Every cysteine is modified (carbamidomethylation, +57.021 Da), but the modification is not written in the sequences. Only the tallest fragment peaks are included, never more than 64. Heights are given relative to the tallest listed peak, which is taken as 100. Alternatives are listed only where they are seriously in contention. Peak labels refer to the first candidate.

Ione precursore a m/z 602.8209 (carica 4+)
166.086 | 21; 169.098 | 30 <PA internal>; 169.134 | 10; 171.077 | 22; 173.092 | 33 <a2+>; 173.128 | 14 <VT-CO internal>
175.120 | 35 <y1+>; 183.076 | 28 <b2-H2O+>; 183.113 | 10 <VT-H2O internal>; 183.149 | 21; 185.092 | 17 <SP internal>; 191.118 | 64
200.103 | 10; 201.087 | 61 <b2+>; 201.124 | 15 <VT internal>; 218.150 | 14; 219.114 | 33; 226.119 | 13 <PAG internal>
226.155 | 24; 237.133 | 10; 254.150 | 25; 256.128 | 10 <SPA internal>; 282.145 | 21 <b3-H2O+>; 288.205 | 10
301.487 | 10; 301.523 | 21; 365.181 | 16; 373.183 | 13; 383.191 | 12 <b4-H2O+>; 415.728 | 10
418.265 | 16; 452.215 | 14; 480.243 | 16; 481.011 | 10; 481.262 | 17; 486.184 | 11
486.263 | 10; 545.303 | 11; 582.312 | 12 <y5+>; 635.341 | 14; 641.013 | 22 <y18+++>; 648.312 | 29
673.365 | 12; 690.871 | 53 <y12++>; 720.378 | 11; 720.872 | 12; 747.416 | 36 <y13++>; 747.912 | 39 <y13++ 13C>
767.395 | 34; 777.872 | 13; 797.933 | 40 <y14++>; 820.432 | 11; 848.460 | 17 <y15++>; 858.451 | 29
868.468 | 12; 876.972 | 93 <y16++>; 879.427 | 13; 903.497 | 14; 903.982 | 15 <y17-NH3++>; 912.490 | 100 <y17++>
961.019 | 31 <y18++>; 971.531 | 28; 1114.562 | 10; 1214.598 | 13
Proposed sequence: EAVTSPAGTTISAIRELENHGVR, probability 90%
Monoisotopic mass: 2407.2455 Da
Precursor error: +3.7 ppm
Cleavages seen: 10 of 22
Protein: Pyrroline-5-carboxylate reductase (proC, A0ABY6ID31)
Position in protein: 225-247
Species: Streptomyces peucetius
Neutral mass: 2407.254 Da

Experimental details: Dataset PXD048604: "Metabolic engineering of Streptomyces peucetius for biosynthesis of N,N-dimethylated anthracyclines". The sample material stems from Streptomyces peucetius subsp. caesius. The protease used was trypsin. Acquisition: HCD on Q Exactive HF.